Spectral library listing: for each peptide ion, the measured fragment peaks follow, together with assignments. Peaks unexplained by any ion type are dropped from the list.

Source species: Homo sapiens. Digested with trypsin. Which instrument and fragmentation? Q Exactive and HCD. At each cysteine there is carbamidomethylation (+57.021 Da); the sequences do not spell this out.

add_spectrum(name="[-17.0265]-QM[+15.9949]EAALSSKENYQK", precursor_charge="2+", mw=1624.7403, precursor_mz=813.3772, mz=[129.102, 130.086, 136.076, 147.113, 195.076, 257.160, 258.145, 259.074, 275.171, 324.118, 388.117, 395.156, 438.234, 441.143, 459.154, 466.193, 530.190, 548.784, 552.277, 584.303, 619.821, 643.275, 681.318, 684.343, 781.376, 809.413, 896.445, 965.465, 966.455, 983.477, 1079.535, 1096.561, 1167.598, 1188.516, 1238.632], intensity=[17, 8, 8, 16, 7, 7, 10, 38, 9, 12, 52, 26, 7, 8, 100, 21, 57, 9, 12, 13, 12, 8, 16, 8, 74, 12, 32, 7, 11, 92, 7, 56, 32, 8, 7], ann=["y1-H2O", "y1-NH3", "imm(Y)", "y1", "b2-CH4SO", "y2-H2O", "y2-NH3", "b2", "y2", "b3-CH4SO", "b3", "b4-CH4SO", "y3", "b4-H2O", "b4", "b5-CH4SO", "b5", "y9^2", "y4", "y10^2", "y11^2", "b6", "y5", "y12^2", "parent-CH4SO^2", "y6", "y7", "y8-H2O", "y8-NH3", "y8", "y9-NH3", "y9", "y10", "b11", "y11"])
Confidence: very high

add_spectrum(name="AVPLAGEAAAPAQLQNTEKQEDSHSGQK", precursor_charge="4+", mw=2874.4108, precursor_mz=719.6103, mz=[101.071, 129.102, 143.118, 169.097, 171.113, 183.149, 211.144, 258.108, 282.181, 297.155, 329.145, 419.224, 468.244, 539.282, 643.313, 675.657, 699.337, 744.337, 758.341, 799.855, 808.367, 864.909, 887.379, 920.426, 928.939, 964.456, 1003.977, 1004.474, 1012.983, 1015.447, 1048.500, 1084.021, 1119.540, 1248.092], intensity=[8, 9, 33, 10, 12, 33, 23, 12, 20, 21, 10, 11, 19, 28, 17, 58, 9, 14, 8, 17, 18, 32, 7, 14, 22, 20, 8, 19, 100, 8, 21, 12, 10, 8], ann=["imm(Q)", "y1-H2O", "a2", "AP internal", "b2", "PL-CO internal", "PL internal", "QE internal", "PLA internal", "PAQ internal", "AGEA internal", "y4", "PLAGE internal", "PLAGEA internal", "y6", "y18^3", "y19^3", "y13^2", "y7", "y14-NH3^2", "y14^2", "y15^2", "y8", "y16-NH3^2", "y16^2", "y17^2", "y18-H2O^2", "y18-NH3^2", "y18^2", "y9", "y19^2", "y20^2", "y21^2", "y24^2"])
Confidence: very high

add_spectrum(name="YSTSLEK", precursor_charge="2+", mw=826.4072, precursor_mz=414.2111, mz=[102.055, 129.102, 130.086, 136.075, 147.113, 173.128, 189.087, 201.123, 223.108, 233.092, 243.134, 251.103, 258.109, 258.145, 276.120, 276.155, 389.239, 476.271, 577.318, 646.340, 664.350], intensity=[2, 11, 6, 100, 9, 2, 3, 3, 17, 2, 2, 5, 5, 8, 2, 10, 5, 9, 19, 4, 37], ann=["imm(E)", "y1-H2O", "y1-NH3", "imm(Y)", "y1", "SL-CO internal", "ST internal", "SL internal", "a2", "b2-H2O", "LE internal", "b2", "STS-H2O internal", "y2-H2O", "STS internal", "y2", "y3", "y4", "y5", "y6-H2O", "y6"])
Confidence: very high

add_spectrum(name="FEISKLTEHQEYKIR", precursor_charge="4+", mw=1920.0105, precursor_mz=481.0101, mz=[102.055, 110.071, 120.081, 175.119, 215.139, 216.134, 249.123, 277.118, 487.264, 511.279, 579.363, 587.314, 602.308, 658.850, 708.404, 722.898, 766.414, 836.461], intensity=[7, 8, 100, 10, 8, 5, 20, 7, 7, 5, 5, 9, 10, 14, 6, 5, 15, 8], ann=["imm(E)", "imm(H)", "imm(F)", "y1", "LT internal", "SK internal", "a2", "b2", "y7^2", "y12^3", "y4", "b5-H2O", "y9^2", "y10^2", "y5", "y11^2", "y12^2", "y6"])
Confidence: very high

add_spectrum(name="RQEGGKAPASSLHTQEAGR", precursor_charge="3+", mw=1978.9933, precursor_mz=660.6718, mz=[110.071, 169.097, 175.119, 303.177, 355.190, 364.195, 390.690, 399.695, 414.209, 432.219, 448.240, 535.272, 543.267, 560.277, 591.814, 618.308, 627.314, 643.309, 654.666, 656.346, 699.387, 710.866, 727.382, 780.374, 798.383, 839.418, 911.467, 912.458, 998.498, 1085.532, 1154.627, 1156.565, 1182.622, 1253.622], intensity=[20, 13, 10, 21, 16, 15, 24, 40, 10, 12, 14, 13, 10, 35, 16, 11, 49, 17, 97, 22, 19, 15, 44, 11, 100, 15, 20, 12, 24, 27, 18, 12, 24, 24], ann=["imm(H)", "AP internal", "y1", "y3", "b7-H2O^2", "b7^2", "y7-H2O^2", "y7^2", "b3", "y4", "b9^2", "b11^2", "y10^2", "y5", "b12^2", "y12-H2O^2", "y12^2", "y6-H2O", "parent-H2O^3", "b6", "a7", "b14^2", "b7", "y7-H2O", "y7", "b16^2", "y8", "y18^2", "y9", "y10", "a12", "y11", "b12", "y12"])
Confidence: very high

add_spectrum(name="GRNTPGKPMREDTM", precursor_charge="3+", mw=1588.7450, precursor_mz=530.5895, mz=[104.053, 150.058, 186.124, 226.155, 283.176, 401.225, 429.220, 440.188, 555.299, 583.294, 629.270, 651.276, 670.329, 711.388, 711.848, 720.853, 782.315, 861.358, 879.368], intensity=[7, 14, 6, 4, 13, 8, 27, 24, 13, 54, 16, 4, 15, 29, 6, 5, 12, 4, 100], ann=["imm(M)", "y1", "GK internal", "KP internal", "PGK internal", "a4", "b4", "y7^2", "a6", "b6", "PMRED internal", "y5", "b12^2", "b7", "b13-H2O^2", "b13^2", "y6", "y7-H2O", "y7"])
Confidence: very high